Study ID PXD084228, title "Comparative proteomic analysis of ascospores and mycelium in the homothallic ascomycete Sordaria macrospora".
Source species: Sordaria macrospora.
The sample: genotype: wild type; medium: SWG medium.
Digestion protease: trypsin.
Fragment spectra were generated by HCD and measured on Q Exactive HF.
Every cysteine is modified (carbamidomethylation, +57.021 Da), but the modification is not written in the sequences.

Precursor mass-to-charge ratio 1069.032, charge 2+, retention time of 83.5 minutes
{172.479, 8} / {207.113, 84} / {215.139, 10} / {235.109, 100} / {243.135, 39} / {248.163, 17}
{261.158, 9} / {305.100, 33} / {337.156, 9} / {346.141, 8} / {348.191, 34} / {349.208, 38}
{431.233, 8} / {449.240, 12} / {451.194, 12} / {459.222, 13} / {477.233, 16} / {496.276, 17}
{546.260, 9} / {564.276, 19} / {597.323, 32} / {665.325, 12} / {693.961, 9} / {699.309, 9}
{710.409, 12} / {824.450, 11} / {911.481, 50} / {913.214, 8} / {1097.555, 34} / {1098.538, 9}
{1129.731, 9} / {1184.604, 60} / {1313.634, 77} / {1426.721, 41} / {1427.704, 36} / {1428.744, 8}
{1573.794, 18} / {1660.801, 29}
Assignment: AYLESFIESWSNLTFTTK, probability 0.99
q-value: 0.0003; Protein: Probable enoyl-CoA hydratase, mitochondrial (SMACR_02210, A0A8S8ZMR8); Position in protein: 119-136; Protein's organism: Sordaria macrospora; Order not fixed by the main ion series: A1-Y2, T17-K18
Identified fragments:
207.113	a2
215.139	internal LT
235.109	b2
243.135	internal LE
248.163	y2
261.158	internal FI
348.191	b3
349.208	y3
449.240	a4
459.222	b4-H2O
477.233	b4
496.276	y4
546.260	b5-H2O
597.323	y5
710.409	y6
824.450	y7
911.481	y8
1097.555	y9
1184.604	y10
1313.634	y11
1426.721	y12
1573.794	y13